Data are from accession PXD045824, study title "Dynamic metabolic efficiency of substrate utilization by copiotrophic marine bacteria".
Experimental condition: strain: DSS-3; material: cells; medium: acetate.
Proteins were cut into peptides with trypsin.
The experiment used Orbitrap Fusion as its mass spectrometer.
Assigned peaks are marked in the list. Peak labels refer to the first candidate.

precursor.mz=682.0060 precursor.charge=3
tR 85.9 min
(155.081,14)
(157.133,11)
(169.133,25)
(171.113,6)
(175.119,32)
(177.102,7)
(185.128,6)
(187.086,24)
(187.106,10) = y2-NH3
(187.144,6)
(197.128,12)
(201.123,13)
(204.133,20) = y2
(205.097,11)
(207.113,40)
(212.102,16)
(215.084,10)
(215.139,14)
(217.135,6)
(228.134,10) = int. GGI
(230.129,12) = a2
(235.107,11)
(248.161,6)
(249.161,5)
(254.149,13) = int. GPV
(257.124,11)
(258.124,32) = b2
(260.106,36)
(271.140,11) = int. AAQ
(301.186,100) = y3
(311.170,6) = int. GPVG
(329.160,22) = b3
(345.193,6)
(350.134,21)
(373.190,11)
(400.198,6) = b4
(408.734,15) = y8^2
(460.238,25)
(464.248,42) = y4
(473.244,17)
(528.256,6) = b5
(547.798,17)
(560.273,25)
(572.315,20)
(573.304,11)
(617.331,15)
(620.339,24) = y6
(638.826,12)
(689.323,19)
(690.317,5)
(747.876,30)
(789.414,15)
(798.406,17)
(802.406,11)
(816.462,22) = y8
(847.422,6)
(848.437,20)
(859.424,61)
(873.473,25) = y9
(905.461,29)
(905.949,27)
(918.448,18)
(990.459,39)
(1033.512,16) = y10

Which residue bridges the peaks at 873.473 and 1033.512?
The spacing of 160.039 matches cysteine (C) with carbamidomethylation, whose residue mass is 160.031.

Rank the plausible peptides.
AWAAQQQGGIC[+57.0215]GPVGVYPGK
Confidence: confident
Not ruled out: none
Probable second peptide in the scan: AGMLMGLESPSNR, charge 2, m/z 681.83; its peaks: y1 175.119, b3 260.106, b4 373.190, y4 473.244, y6 689.323, y7 802.406, y8 859.424, y9 990.459